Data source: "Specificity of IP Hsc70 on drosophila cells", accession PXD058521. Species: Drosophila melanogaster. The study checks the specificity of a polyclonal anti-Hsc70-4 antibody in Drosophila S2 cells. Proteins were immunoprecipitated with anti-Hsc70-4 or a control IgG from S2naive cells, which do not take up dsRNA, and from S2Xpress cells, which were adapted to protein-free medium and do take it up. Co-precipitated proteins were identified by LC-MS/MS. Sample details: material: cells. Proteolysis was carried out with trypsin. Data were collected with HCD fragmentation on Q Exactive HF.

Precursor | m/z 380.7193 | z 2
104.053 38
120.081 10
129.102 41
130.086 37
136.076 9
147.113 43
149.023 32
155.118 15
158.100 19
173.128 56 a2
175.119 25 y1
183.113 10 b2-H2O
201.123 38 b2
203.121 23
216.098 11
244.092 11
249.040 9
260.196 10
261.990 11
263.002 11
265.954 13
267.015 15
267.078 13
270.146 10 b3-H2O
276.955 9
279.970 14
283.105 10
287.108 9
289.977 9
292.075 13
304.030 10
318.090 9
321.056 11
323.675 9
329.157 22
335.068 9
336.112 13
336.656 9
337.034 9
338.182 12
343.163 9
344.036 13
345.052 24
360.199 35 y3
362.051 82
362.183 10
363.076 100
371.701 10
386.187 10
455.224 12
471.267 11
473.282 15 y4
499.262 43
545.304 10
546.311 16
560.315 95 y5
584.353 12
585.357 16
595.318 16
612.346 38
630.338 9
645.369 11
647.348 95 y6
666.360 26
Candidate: LSSIGQR
Certainty: confident, 98%
Close rivals: n/a
Molecular formula: C31H57N11O11
Calculated mass: 759.4239 Da
Cleavages seen: 5 of 6
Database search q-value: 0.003
From protein: Small ribosomal subunit protein eS19A (RpS19a, P39018)
Species: Drosophila melanogaster
Neutral mass: 759.424 Da
Stretches of unproven order: G5-Q6